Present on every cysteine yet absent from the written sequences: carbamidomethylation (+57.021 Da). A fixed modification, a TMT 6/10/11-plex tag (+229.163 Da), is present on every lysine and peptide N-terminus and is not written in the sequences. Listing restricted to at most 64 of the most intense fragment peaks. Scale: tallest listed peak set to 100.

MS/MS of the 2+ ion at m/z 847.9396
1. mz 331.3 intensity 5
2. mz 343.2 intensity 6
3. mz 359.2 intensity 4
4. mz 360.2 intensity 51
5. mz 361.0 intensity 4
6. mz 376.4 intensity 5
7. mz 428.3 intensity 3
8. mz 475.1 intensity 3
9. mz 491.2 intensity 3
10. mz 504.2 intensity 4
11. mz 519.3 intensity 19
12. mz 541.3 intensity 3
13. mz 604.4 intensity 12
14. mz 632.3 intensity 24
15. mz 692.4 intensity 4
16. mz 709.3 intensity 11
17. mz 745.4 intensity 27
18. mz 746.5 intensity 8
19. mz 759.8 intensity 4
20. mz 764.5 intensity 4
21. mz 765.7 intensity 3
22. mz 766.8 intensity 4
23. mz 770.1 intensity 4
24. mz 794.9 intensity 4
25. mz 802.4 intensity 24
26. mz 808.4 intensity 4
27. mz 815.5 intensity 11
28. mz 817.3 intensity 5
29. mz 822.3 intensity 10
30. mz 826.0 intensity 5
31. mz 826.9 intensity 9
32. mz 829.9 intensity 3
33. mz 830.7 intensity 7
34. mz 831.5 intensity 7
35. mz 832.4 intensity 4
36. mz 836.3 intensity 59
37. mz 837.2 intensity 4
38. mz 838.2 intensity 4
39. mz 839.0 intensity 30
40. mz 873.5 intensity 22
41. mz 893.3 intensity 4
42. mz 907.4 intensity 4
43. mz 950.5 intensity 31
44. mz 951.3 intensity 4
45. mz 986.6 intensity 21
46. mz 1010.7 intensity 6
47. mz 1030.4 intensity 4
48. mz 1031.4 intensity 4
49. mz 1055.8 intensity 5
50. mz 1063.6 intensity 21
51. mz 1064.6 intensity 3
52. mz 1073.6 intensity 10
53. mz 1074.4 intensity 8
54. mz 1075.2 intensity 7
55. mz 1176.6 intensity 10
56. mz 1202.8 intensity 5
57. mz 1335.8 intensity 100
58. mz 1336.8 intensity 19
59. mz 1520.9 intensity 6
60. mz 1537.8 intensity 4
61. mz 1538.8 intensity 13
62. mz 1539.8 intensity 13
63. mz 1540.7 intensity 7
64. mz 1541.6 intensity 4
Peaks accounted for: a(1) = 331.3, y(3)-NH3 = 343.2, b(1) = 359.2, y(3) = 360.2, y(3) M+1 = 361.0, y(4) = 475.1, a(2) = 491.2, b(2) = 519.3, a(3) = 604.4, b(3) = 632.3, y(6)-NH3 = 692.4, y(6) = 709.3, b(4) = 745.4, b(4) M+1 = 746.5, b(5) = 802.4, y(7) = 822.3, parent-H2O^2+ = 839.0, b(6) = 873.5, y(9) = 950.5, y(9) M+1 = 951.3, b(7) = 986.6, y(10) = 1063.6, y(10) M+1 = 1064.6, b(8) = 1073.6, b(8) M+1 = 1074.4, y(11) = 1176.6, b(9)-H2O = 1202.8, b(10) = 1335.8, b(12) = 1520.9
Top hit: ECILGALSFN[Deamidated]GQR, probability 99%
PTMs: deamidation on N10 | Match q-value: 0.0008 | Source protein: Succinate-semialdehyde dehydrogenase, mitochondrial (PAPYR_4398, A0ABQ8UMG2) | Protein positions: 323-335 | Protein's organism: Paratrimastix pyriformis | Order not shown by the fragments: G11-Q12

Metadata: Organism of origin: Paratrimastix pyriformis. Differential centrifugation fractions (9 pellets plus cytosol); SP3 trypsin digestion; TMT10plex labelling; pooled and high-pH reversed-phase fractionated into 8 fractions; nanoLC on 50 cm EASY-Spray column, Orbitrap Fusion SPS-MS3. Recorded for this sample: material: cells; tmt channels: differential centrifugation subcellular fractions (LOPIT). Proteins were proteolysed with trypsin. Which instrument and fragmentation? Orbitrap Fusion and CID. Expect fragment mass errors of up to 0.5 m/z.